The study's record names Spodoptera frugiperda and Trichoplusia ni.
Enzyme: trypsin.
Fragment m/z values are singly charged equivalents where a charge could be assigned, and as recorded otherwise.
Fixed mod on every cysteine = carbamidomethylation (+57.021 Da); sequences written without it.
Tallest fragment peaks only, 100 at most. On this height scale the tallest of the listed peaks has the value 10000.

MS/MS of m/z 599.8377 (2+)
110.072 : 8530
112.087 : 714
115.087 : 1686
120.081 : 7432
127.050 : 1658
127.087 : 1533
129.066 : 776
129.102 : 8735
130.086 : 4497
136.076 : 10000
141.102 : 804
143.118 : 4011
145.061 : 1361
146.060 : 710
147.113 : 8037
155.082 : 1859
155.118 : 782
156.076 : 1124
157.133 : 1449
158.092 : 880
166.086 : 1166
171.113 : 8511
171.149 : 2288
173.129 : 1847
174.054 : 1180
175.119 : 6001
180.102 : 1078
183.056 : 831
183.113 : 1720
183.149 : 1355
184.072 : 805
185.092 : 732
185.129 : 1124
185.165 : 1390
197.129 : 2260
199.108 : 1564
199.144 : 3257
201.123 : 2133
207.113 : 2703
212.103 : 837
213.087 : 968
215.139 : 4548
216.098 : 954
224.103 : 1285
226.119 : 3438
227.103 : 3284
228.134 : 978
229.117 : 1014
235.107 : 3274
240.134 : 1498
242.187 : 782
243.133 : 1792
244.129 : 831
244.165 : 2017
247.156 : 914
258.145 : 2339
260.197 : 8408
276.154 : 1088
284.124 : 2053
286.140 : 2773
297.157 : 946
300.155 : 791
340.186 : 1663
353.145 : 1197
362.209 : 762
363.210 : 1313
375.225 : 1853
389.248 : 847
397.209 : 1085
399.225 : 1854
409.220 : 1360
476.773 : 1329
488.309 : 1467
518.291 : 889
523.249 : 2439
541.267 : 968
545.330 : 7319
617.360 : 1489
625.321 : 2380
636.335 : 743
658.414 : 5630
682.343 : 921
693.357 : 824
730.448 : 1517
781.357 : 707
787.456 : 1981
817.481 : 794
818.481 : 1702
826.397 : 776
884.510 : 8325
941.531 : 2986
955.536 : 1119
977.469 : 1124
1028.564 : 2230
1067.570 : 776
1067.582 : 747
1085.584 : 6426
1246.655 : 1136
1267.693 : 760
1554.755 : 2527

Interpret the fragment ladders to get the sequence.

In neutral form, the 2+ precursor at m/z 599.8377 has a mass of 1197.661 Da.

The y series goes from the C-terminus, and its starting value is water plus a proton (19.018):
y1 147.113: +128.095 = K
y2 260.197: +113.084 = L/I
y3 375.225: +115.028 = D
y4 488.309: +113.084 = L/I
y5 545.330: +57.021 = G
y6 658.414: +113.084 = L/I
y7 787.456: +129.042 = E
y8 884.510: +97.054 = P
y9 941.531: +57.021 = G
y10 1028.564: +87.033 = S
y11 1085.584: +57.020 = G
Delta mass, final y ion to intact peptide (MH+): 113.08 = L/I

b ladder from the N-terminus, baseline proton = 1.007:
b2 171.113: +170.106 = a gap that may be A + V, or G + L/I (this step gives no order)
b3 258.145: +87.032 = S
b? 541.267: +283.122 = a gap that may be P + W (this step gives no order)

Match = IGSGPELGLDLK, mass (calc.) = 1197.661 Da. Telling L from I takes more than these masses.

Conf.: firm
Interpreted peaks:
- 147.113: y1
- 260.197: y2
- 375.225: y3
- 488.309: y4
- 545.330: y5
- 658.414: y6
- 787.456: y7
- 884.510: y8
- 941.531: y9
- 1028.564: y10
- 1085.584: y11
- 171.113: b2
- 258.145: b3
- 541.267: b6
- 129.102: y1-H2O
- 130.086: y1-NH3
- 242.187: y2-H2O
- 1067.570: y11-H2O
- 240.134: b3-H2O
- 297.157: b4-H2O
- 523.249: b6-H2O
- 636.335: b7-H2O
- 693.357: b8-H2O
- 143.118: a2
- 284.124: GPE internal
- 286.140: GLD internal
- 300.155: ELG internal
- 340.186: PEL internal
- 397.209: GPEL internal
- 399.225: LGLD internal
- 625.321: PELGLD internal